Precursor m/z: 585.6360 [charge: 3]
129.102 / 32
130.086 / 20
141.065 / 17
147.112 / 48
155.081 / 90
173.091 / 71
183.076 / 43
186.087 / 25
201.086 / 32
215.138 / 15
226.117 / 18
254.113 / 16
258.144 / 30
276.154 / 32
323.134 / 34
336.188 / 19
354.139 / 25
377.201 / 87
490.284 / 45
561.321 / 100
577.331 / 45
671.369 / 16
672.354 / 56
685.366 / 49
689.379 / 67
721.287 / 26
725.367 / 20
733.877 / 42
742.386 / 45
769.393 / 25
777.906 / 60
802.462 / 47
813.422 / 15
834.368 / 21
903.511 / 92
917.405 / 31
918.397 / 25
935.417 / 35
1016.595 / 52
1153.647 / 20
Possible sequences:
- EAANSEHLTLQALTEK, 99%
PTMs: none; Calculated mass: 1753.8846 Da; Order taken from the database: S5-E6
Fragment ions:
y5	561.321
y8	903.511
y3	377.201
a2	173.091
y6	689.379
y14(2+)	777.906
y6-NH3	672.354
y9	1016.595
y12(2+)	685.366
y1	147.112
y7	802.462
y4	490.284
y10(2+)	577.331
y13(2+)	742.386
b2-H2O	183.076
y13-NH3(2+)	733.877
b9-H2O	935.417
y1-H2O	129.102
y2	276.154
b2	201.086
y2-H2O	258.144
b7-H2O	721.287
int(SEH)	354.139
int(AN)	186.087
y14-NH3(2+)	769.393
b8-H2O	834.368
y1-NH3	130.086
y10	1153.647
y6-H2O(2+)	336.188
b3-H2O	254.113
y6-H2O	671.369
y15(2+)	813.422
int(LT)	215.138

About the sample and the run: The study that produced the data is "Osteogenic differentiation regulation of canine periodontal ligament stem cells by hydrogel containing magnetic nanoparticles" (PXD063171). This sample is of Canis lupus lupus origin. Experimental condition: material: periodontal ligament stem cells. The proteins were cleaved with trypsin. Spectrometer: Q Exactive.